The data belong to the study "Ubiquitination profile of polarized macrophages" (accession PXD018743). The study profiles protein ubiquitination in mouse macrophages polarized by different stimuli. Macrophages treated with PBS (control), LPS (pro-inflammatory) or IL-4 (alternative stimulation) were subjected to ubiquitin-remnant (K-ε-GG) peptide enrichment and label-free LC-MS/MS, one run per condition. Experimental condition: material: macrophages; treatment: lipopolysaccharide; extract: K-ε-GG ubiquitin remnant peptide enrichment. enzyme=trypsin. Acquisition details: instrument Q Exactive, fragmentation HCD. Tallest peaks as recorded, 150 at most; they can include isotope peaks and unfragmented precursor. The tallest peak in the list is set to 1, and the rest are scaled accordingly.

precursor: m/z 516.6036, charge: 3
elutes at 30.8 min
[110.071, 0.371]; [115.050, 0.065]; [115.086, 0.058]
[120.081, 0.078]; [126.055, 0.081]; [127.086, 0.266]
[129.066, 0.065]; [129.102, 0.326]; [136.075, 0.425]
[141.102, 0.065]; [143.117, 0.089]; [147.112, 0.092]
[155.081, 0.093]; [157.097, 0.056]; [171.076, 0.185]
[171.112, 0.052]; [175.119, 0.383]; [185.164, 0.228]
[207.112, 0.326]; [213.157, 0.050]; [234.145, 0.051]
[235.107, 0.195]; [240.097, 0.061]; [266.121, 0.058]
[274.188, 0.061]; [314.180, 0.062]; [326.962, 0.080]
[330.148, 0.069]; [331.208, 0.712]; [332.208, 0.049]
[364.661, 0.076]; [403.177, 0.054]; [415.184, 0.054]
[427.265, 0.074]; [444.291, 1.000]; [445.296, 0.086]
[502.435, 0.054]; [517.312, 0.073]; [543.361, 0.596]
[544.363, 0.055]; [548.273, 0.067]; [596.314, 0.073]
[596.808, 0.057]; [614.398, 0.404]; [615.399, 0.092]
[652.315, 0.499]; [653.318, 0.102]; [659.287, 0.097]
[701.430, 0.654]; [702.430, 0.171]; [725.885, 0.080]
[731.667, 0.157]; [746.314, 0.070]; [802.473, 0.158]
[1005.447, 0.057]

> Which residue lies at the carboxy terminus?
Arginine, written R.

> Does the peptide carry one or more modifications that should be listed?
Yes, as follows: a diglycine remnant of ubiquitin on K1 and carbamidomethylation on C2.

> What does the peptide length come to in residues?
13 residues.

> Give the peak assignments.
y4: 444.29
y3: 331.21
y7: 701.43
y5: 543.36
y6: 614.40
y1: 175.12
int. GV-CO: 129.10
int. VI-CO: 185.16
y7 iso1: 702.43
y8: 802.47
b4: 659.29
y6 iso1: 615.40
int. AV-CO: 143.12
y4 iso1: 445.30
b5-H2O²⁺: 364.66
y4-NH3: 427.27
b5: 746.31
b4²⁺: 330.15
y3-NH3: 314.18
y2: 274.19
b3²⁺: 266.12
b8: 1005.45
int. GV: 157.10
y5 iso1: 544.36
b2: 403.18
b6-H2O²⁺: 415.18
int. AV: 171.11
int. VI: 213.16
y3 iso1: 332.21

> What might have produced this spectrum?
1. K[GG]C[Carbamidomethyl]QQSTSAVIGVR: near certain

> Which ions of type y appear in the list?
y1, y2, y3, y4, y5, y6, y7 and y8.

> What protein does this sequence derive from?
Inositol hexakisphosphate kinase 2 (Ip6k2, Q80V72), residues 265 to 277.

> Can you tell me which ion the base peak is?
That's y4 at m/z 444.291, in other words the last 4 residues (IGVR), charge 1+.

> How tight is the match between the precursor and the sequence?
The error is +0.3 ppm, given a calculated m/z of 516.6035.